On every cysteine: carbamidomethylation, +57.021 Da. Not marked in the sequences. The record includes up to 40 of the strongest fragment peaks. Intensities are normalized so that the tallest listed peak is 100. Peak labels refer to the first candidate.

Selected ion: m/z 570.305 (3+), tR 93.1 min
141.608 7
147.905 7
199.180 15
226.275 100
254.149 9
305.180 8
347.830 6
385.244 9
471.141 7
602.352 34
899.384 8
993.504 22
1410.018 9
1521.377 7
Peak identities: [(199.180, "a2"), (305.180, "y3"), (385.244, "b4"), (602.352, "y6"), (993.504, "y9")]
Peptide call: LLSALM(ox)APYMPSLSAK - high
Modifications: oxidation on M6
Protein: methionine--tRNA ligase (CHLRE_02g087950v5, A0A2K3E124)
Residues the ladder does not order: L1-A4, L5-A7, P8-M10, P11-L13, S14-K16

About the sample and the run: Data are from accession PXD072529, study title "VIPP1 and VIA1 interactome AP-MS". Species in the dataset: Synechocystis sp. PCC 6803 and Chlamydomonas reinhardtii. Experimental condition: extract: co-immunoprecipitation eluate, in-gel trypsin digest. The proteins underwent trypsin digestion. Fragmentation | HCD.